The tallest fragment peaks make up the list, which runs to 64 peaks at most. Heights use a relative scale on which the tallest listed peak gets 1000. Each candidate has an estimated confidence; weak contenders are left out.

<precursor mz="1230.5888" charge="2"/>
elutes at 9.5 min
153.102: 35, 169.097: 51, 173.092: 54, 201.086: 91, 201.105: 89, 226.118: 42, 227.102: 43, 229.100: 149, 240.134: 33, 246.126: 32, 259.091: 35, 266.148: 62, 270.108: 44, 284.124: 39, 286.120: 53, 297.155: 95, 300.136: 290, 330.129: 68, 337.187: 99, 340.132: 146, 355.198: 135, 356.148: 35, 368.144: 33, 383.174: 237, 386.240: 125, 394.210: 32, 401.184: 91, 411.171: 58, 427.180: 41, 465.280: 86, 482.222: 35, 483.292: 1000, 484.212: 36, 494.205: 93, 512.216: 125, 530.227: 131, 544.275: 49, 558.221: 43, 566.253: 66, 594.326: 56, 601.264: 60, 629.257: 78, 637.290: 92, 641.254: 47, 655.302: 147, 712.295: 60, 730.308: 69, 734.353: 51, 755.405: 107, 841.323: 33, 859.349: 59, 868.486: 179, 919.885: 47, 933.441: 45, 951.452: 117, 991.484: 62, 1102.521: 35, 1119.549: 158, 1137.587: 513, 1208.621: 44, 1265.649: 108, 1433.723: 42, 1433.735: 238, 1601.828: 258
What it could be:
* AEEPMATEPAPAGAPGDLGSQPPAAK - very high
Molecular formula: C105H166N28O38S; Calculated monoisotopic mass: 2459.1639 Da; Bond coverage: 15 of 25; Neutral mass: 2459.163 Da
Peak labels:
169.097 int(PA)
173.092 a2
201.086 b2
201.105 int(PM-CO)
226.118 int(QP)
227.102 int(EP)
229.100 int(PM)
240.134 int(APA)
259.091 int(EE)
266.148 int(PAP)
270.108 int(PGD)
297.155 int(APAG)
300.136 int(PMA)
330.129 b3
337.187 int(PAPA)
386.240 y4
394.210 int(QPPA)
401.184 int(PMAT)
427.180 b4
483.292 y5
530.227 a5
558.221 b5
594.326 y6-NH3
601.264 a6
629.257 b6
712.295 b7-H2O
730.308 b7
755.405 y8
859.349 b8
868.486 y9
1137.587 y12
1208.621 y13
1265.649 y14
1433.735 y16
1601.828 y18

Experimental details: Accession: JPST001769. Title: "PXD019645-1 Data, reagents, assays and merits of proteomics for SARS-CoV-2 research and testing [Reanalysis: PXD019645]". Enzyme: trypsin. Acquisition was done on Orbitrap Fusion Lumos.